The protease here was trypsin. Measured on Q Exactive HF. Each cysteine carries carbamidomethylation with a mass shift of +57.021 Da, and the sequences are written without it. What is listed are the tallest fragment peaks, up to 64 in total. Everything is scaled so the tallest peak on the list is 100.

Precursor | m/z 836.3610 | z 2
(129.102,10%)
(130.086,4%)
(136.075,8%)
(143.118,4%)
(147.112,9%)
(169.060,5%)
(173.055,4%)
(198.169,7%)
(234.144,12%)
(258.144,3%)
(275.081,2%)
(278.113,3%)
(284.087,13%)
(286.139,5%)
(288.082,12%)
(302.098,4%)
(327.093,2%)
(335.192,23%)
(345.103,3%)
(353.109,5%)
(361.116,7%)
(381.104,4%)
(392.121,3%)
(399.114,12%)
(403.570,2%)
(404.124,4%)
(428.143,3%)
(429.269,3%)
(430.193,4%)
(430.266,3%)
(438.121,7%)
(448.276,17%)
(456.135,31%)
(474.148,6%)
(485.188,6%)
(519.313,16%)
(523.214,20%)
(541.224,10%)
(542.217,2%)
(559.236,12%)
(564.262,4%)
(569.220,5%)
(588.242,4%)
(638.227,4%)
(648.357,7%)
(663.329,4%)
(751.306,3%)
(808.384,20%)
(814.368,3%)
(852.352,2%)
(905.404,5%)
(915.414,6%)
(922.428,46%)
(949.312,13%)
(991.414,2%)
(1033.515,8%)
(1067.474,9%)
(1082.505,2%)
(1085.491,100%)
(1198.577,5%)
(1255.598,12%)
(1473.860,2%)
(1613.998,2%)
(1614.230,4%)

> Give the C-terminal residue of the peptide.
K, that is, lysine.

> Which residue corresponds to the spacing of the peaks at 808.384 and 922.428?
The gap comes to 114.044. The residue that fits is asparagine (N), residue mass 114.043.

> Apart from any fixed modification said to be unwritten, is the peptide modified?
No, none.

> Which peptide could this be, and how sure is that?
EGDDGIYNCEALTSK - 0.99

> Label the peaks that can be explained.
1085.49 y9; 922.43 y8; 456.14 b5-H2O; 335.19 y3; 808.38 y7; 448.28 y4; 519.31 y5; 284.09 b3-H2O; 1255.60 y11; 288.08 int. GDD; 399.11 b4-H2O; 234.14 y2; 129.10 y1-H2O; 147.11 y1; 1067.47 y9-H2O; 136.08 imm Y; 648.36 y6; 361.12 int. CEA; 474.15 b5; 169.06 b2-H2O; 905.40 y8-NH3; 569.22 b6-H2O; 1198.58 y10; 286.14 int. DGI; 130.09 y1-NH3; 302.10 b3; 173.06 int. GD; 404.12 int. NCE; 430.27 y4-H2O; 278.11 int. YN; 345.10 int. GDDG; 275.08 int. NC

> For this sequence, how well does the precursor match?
With a calculated m/z of 836.3620, the error comes to -1.2 ppm.

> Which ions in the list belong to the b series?
b3 and b5.

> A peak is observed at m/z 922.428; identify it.
m/z 922.428 is assigned as y8, that is, the last 8 residues (NCEALTSK), charge 1+.